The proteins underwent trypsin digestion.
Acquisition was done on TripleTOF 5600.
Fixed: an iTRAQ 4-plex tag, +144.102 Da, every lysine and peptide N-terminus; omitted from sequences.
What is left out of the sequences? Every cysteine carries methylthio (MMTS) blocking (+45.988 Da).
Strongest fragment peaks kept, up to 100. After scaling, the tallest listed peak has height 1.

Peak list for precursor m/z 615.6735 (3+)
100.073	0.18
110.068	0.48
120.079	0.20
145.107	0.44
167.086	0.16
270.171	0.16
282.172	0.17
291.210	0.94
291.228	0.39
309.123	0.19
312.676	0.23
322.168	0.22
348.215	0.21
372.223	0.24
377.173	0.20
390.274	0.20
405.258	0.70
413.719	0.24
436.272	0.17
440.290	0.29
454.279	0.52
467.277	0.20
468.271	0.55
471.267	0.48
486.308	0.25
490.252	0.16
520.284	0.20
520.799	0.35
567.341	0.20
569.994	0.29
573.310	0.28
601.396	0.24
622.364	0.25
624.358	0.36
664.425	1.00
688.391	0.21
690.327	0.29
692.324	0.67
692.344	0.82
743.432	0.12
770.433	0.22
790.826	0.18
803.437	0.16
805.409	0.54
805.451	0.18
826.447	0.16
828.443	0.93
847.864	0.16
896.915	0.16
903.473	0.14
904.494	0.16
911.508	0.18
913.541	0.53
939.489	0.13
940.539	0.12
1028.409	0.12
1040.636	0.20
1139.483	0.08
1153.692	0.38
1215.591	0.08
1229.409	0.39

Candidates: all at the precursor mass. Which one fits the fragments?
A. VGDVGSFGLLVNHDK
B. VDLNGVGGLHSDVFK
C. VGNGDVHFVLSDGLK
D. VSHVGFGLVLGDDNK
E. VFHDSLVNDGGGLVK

Candidate D, VSHVGFGLVLGDDNK.

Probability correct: 99%
What each peak is: imm F at 120.079 | y1 at 291.210 | y2 at 405.258 | b3 at 468.271 | b8++ at 471.267 | y3 at 520.284 | b9++ at 520.799 | b4 at 567.341 | b5 at 624.358 | y5 at 692.324 | y6 at 805.409 | b7 at 828.443 | y7 at 904.494 | b10 at 1153.692